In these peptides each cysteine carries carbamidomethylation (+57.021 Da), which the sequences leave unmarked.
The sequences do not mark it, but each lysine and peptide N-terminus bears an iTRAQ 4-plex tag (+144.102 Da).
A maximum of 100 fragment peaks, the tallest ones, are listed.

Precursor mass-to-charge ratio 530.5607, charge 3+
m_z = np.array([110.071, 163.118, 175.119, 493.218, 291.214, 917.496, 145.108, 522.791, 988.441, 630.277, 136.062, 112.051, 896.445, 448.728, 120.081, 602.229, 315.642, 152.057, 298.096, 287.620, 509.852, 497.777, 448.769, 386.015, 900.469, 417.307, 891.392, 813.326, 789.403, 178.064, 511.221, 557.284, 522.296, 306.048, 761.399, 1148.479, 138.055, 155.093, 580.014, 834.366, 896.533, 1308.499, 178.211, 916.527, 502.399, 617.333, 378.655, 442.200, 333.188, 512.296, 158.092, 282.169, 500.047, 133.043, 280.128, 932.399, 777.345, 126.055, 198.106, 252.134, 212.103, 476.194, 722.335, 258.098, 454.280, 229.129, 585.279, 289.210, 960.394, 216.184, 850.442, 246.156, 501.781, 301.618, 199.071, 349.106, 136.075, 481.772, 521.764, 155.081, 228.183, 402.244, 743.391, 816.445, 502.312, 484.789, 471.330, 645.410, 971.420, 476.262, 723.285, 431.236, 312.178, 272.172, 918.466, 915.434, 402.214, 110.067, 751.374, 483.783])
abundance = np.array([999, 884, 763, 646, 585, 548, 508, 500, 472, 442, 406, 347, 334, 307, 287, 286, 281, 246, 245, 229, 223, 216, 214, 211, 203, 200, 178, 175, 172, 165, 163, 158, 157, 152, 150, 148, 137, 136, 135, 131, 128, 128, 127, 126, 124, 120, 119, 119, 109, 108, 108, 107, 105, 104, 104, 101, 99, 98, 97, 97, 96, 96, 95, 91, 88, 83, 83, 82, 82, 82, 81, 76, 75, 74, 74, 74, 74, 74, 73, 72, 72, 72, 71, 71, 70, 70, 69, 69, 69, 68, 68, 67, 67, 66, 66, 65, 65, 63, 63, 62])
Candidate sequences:
* HCCPGGFHCSAR (0.99)
PTMs: only the fixed ones
Molecular formula: C61[13C]3H96N23[15N]O18S3
Mass error: +2.2 ppm
Bonds covered: 11 of 11
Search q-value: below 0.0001
Protein: Progranulin (Grn, P28798)
Position in protein: 553-564
Species: Mus musculus
Interpreted peaks: [(175.119, "y1"), (246.156, "y2"), (333.188, "y3"), (493.218, "y4"), (630.277, "y5"), (315.642, "y5^2"), (777.345, "y6"), (834.366, "y7"), (891.392, "y8"), (988.441, "y9"), (1148.479, "y10"), (1308.499, "y11"), (282.169, "b1"), (442.200, "b2"), (602.229, "b3"), (301.618, "b3^2"), (378.655, "b5^2"), (813.326, "b6"), (960.394, "b7"), (158.092, "y1-NH3"), (229.129, "y2-NH3"), (476.194, "y4-NH3"), (971.420, "y9-NH3"), (932.399, "a7"), (212.103, "internal-PGG"), (110.071, "immonium H"), (120.081, "immonium F"), (133.043, "immonium C(cam)"), (145.108, "tag ion")]

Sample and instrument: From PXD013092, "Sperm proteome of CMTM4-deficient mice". The sample comes from Mus musculus. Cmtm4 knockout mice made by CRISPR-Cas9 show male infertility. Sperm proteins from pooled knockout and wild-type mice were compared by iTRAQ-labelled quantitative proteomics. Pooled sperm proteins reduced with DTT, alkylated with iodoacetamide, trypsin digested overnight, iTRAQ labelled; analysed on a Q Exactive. Recorded for this sample: material: sperm; itraq mix: Cmtm4 knockout and wild type. The proteins were cleaved with trypsin. Acquisition instrument: Q Exactive.